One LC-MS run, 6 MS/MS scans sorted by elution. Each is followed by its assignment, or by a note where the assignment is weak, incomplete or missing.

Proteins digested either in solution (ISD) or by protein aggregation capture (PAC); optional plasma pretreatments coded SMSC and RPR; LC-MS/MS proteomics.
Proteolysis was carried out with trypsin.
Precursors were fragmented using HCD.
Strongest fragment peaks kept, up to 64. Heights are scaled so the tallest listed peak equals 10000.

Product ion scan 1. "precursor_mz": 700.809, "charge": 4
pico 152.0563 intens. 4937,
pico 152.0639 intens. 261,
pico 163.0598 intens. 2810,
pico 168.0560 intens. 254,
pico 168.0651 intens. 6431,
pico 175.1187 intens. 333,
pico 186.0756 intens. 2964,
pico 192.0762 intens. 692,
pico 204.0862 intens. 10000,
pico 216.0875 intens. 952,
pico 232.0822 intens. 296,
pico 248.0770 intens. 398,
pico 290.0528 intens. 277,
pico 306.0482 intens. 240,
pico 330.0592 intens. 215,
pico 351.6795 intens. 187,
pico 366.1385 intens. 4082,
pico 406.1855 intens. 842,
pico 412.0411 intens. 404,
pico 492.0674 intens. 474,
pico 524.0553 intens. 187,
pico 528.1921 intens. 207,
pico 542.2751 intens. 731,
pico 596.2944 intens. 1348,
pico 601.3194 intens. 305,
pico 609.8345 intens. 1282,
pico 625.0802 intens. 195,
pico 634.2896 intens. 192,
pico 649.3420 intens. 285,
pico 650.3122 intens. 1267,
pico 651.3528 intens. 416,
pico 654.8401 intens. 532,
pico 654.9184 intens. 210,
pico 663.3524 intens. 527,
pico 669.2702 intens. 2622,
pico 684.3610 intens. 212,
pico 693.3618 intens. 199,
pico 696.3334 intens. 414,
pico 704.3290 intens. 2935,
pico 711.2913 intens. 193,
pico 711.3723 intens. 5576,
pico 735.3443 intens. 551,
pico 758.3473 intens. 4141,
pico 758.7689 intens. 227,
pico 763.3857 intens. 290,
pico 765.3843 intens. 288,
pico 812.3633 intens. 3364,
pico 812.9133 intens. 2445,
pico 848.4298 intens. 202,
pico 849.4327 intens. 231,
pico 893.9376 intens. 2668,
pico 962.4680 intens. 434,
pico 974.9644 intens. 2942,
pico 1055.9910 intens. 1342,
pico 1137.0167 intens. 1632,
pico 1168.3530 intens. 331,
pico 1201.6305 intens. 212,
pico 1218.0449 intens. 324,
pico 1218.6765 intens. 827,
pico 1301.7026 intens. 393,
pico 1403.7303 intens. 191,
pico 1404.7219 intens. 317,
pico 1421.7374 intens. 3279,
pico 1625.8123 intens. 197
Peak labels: y1+ +R (175.1187) | y3+ +C[+57.0215]A (406.1855) | y5+ +LD (634.2896) | y6+ +T (735.3443) | y7+ +I (848.4298) | y8+ +N (962.4680) | HexNAc-2H2O (168.0651) | HexNAc-H2O (186.0756) | HexNAc (204.0862) | HexHexNAc (366.1385) | Hex2HexNAc (528.1921) | Y2+++ (542.2751) | Y3+++ (596.2944) | Y0++ (609.8345) | Y4+++ (650.3122) | Y5+++ (704.3290) | Y1++ (711.3723) | Y2++ (812.9133) | Y3++ (893.9376) | Y4++ (974.9644) | Y5++ (1055.9910) | Y1+ (1421.7374)
Proposed peptide: KKN[+1581.5551]ITLDC[+57.0215]AR
Confidence in the match: 90%

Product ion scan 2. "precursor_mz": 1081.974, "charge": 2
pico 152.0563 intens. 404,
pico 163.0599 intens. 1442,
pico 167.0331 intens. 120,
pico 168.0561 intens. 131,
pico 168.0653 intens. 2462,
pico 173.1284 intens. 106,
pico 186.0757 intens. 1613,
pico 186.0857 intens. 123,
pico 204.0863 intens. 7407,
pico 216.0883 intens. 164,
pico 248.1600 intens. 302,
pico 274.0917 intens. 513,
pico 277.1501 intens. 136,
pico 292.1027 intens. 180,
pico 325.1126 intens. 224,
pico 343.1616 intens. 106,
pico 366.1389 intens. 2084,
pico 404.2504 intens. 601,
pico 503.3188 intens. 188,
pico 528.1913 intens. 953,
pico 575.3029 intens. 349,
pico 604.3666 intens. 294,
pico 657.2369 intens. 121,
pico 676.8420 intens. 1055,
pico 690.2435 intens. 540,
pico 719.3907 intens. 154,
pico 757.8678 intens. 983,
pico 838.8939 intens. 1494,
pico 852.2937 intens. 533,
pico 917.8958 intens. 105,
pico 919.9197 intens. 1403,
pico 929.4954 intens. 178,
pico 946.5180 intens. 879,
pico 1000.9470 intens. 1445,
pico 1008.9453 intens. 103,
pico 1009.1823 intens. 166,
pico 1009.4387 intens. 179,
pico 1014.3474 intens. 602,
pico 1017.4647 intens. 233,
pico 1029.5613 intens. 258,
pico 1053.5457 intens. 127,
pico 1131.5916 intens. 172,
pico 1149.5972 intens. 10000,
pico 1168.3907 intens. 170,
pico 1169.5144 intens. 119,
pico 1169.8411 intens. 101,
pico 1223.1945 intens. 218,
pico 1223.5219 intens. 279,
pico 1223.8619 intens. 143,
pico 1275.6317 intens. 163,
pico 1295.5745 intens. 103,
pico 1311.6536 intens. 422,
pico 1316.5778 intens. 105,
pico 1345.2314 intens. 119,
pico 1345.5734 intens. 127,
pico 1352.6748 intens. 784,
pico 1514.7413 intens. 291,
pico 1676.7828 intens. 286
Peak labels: y2+ +TK (248.1600) | y4+ +GV (404.2504) | y5+ +V (503.3188) | y6+ +T (604.3666) | y7+ +D (719.3907) | b3+ +LND (343.1616) | HexNAc-2H2O (168.0653) | HexNAc-H2O (186.0757) | HexNAc (204.0863) | HexHexNAc (366.1389) | Hex2HexNAc (528.1913) | Y1++ (575.3029) | Y2++ (676.8420) | Y3++ (757.8678) | Y4++ (838.8939) | Y5++ (919.9197) | Y0+ (946.5180) | Y1+ (1149.5972) | Y2+ (1352.6748) | Y3+ (1514.7413) | Y4+ (1676.7828)
Proposed peptide: LNDTVGVTK, glycosylated (about 1216 Da of glycan, composition uncertain)
Confidence in the match: 90%

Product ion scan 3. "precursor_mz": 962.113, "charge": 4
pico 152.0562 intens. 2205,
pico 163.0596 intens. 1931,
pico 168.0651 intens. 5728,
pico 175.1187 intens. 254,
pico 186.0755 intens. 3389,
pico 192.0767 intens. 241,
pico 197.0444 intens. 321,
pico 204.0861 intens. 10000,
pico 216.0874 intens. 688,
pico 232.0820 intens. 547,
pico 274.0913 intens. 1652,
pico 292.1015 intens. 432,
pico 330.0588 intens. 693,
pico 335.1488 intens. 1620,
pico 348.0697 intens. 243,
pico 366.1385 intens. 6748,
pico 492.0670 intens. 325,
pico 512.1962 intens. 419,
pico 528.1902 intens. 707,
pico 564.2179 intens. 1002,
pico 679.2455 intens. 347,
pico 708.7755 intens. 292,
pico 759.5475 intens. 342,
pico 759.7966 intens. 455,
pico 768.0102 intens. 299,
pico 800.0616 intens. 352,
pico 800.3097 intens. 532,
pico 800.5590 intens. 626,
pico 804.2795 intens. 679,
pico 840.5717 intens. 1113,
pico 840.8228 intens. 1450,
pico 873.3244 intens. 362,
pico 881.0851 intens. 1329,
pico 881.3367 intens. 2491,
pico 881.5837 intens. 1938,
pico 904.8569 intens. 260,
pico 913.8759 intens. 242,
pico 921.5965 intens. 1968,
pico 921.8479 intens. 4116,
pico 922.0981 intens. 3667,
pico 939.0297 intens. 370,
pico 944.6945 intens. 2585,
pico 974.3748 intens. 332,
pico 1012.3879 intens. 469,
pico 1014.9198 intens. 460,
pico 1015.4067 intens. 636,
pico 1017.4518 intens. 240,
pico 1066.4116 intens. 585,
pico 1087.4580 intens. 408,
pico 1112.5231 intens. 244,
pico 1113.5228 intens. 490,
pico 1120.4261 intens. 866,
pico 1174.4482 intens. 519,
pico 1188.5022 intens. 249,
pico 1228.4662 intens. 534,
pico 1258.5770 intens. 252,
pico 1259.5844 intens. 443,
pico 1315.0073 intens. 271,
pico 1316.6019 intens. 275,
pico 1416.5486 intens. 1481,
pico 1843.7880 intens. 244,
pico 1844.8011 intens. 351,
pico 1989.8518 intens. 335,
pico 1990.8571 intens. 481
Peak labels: y1+ +R (175.1187) | y2+ +C[+57.0215] (335.1488) | y5+ +GGD (564.2179) | y6+ +D (679.2455) | y8+ +GH (873.3244) | y9+ +T (974.3748) | y10+ +L (1087.4580) | y11+ +T (1188.5022) | b7+ (804.2795) | y16-NH3++ (904.8569) | b5-NH3+ (512.1962) | HexNAc-2H2O (168.0651) | HexNAc-H2O (186.0755) | HexNAc (204.0861) | HexHexNAc (366.1385) | Hex2HexNAc (528.1902) | Y1++++ (708.7755) | Y2++++ (759.5475) | Y3++++ (800.0616) | Y4++++ (840.5717) | Y5++++ (881.0851) | Y1+++ (944.6945) | Y2+++ (1012.3879) | Y3+++ (1066.4116) | Y4+++ (1120.4261) | Y5+++ (1174.4482) | Y0++ (1315.0073) | Y1++ (1416.5486) | Y2++++ M+1 (759.7966) | Y3++++ M+1 (800.3097) | Y3++++ M+2 (800.5590) | Y4++++ M+1 (840.8228) | Y5++++ M+1 (881.3367) | Y5++++ M+2 (881.5837)
Proposed peptide: IGDENC[+57.0215]DPEC[+57.0215]NHTLTGHDGGDC[+57.0215]R with an N-glycan of about 1216 Da, composition not settled
Confidence in the match: 90%

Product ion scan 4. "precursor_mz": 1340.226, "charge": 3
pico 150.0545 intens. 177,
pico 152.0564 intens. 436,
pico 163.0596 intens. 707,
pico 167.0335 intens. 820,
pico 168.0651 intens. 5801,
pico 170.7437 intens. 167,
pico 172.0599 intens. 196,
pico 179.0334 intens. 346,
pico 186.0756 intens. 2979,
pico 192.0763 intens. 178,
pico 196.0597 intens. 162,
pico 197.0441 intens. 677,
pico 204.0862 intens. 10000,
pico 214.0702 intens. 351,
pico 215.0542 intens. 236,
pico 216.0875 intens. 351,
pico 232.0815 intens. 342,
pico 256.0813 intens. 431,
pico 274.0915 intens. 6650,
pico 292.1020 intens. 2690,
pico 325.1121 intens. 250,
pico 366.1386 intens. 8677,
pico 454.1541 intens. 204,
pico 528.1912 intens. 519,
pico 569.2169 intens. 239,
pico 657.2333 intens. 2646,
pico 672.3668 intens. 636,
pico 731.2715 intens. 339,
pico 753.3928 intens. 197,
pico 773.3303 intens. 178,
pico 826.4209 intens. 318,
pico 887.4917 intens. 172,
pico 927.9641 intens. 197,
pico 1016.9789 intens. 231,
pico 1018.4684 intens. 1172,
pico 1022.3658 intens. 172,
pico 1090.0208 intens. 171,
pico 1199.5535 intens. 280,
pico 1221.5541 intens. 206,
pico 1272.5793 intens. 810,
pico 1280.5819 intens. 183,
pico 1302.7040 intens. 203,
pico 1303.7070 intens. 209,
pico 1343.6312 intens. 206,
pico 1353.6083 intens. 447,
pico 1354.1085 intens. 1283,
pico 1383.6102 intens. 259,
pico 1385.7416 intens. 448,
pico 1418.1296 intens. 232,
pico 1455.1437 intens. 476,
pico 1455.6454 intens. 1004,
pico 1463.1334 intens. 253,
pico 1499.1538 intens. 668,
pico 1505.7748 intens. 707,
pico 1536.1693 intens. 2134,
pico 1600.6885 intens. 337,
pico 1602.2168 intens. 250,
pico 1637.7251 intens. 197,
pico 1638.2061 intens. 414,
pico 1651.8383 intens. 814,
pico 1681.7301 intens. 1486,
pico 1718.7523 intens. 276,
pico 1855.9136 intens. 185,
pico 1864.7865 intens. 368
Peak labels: -
Proposed peptide: unknown

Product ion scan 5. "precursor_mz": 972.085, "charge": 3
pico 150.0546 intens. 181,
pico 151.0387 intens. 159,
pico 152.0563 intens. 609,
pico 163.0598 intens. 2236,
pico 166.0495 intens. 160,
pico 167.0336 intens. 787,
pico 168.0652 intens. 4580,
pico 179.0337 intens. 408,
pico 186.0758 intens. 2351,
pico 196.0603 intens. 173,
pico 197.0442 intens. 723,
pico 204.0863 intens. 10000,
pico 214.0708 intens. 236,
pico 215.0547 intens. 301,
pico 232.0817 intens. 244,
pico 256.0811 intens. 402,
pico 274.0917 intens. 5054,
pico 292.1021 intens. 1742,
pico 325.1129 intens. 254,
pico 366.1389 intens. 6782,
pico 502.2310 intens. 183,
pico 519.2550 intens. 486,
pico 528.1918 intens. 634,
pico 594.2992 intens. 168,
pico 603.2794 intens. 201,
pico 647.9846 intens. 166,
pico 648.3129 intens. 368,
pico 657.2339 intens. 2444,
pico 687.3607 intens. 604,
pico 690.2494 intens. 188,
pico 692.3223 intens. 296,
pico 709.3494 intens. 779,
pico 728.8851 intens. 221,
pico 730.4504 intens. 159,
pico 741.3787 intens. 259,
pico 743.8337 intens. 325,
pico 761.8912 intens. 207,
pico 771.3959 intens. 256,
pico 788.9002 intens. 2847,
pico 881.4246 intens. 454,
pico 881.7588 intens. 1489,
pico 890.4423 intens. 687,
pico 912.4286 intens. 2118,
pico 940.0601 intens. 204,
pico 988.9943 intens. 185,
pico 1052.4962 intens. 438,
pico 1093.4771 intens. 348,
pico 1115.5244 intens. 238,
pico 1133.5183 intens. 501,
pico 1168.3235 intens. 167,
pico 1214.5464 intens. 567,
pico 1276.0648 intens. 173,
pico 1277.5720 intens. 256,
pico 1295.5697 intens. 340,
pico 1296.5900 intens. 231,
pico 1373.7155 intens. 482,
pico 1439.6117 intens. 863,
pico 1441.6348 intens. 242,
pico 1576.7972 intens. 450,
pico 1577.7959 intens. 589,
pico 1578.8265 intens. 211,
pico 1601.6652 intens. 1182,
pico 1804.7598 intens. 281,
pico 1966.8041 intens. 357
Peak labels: -
Proposed peptide: no reliable match

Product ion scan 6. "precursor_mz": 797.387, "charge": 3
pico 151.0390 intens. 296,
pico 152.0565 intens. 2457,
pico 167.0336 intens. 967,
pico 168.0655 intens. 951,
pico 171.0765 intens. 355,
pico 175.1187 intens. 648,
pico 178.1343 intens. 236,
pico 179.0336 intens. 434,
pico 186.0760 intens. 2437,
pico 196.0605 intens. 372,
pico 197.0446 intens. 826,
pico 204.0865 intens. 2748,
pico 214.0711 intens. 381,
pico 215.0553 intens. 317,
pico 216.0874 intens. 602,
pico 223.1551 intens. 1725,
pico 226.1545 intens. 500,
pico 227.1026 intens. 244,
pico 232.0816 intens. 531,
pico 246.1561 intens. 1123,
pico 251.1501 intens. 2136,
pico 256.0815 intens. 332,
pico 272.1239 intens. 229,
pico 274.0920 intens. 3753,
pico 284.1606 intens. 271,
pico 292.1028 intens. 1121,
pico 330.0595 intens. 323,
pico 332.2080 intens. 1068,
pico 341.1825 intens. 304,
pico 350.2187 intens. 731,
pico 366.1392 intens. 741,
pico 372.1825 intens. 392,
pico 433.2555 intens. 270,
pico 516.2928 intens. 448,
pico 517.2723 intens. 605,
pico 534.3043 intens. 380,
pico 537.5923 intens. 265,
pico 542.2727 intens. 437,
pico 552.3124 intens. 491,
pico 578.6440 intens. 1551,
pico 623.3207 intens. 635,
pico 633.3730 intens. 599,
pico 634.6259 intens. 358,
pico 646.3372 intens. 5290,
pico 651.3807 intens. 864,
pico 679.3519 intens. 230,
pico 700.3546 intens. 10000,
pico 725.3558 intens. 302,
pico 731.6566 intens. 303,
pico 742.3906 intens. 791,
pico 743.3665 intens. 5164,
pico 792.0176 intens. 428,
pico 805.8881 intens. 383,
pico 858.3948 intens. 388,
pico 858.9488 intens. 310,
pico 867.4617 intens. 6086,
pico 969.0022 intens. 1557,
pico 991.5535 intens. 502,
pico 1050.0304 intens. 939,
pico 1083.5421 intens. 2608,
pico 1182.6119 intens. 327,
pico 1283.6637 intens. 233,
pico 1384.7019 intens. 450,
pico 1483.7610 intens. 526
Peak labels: y1+ +R (175.1187) | y2+ +A (246.1561) | y5+ +AAE (517.2723) | y7+ +PE (743.3665) | y8+ +D (858.3948) | y10+ +PK (1083.5421) | y10++ (542.2727) | y11+ +V (1182.6119) | y12+ +T (1283.6637) | y13+ +T (1384.7019) | y14+ +V (1483.7610) | y14++ (742.3906) | b2+ +HL (251.1501) | b3+ +V (350.2187) | b5+ +TT (552.3124) | b6+ +V (651.3807) | b9+ +PKD (991.5535) | y7-H2O+ (725.3558) | b3-H2O+ (332.2080) | b4-H2O+ (433.2555) | b5-H2O+ (534.3043) | b6-H2O+ (633.3730) | a2+ (223.1551) | HexNAc-2H2O (168.0655) | HexNAc-H2O (186.0760) | HexNAc (204.0865) | NeuAc-H2O (274.0920) | NeuAc (292.1028) | HexHexNAc (366.1392) | Y0+++ (578.6440) | Y1+++ (646.3372) | Y0++ (867.4617) | Y1++ (969.0022) | internal-PK (226.1545) | internal-PE (227.1026) | internal-EAA (272.1239) | internal-PKD (341.1825)
Proposed peptide: HLVTTVPKDPEAAEAR, carrying O-linked sugar of composition HexNAc1Hex1NeuAc1 (+656.228 Da) at an undetermined site
Confidence in the match: 90%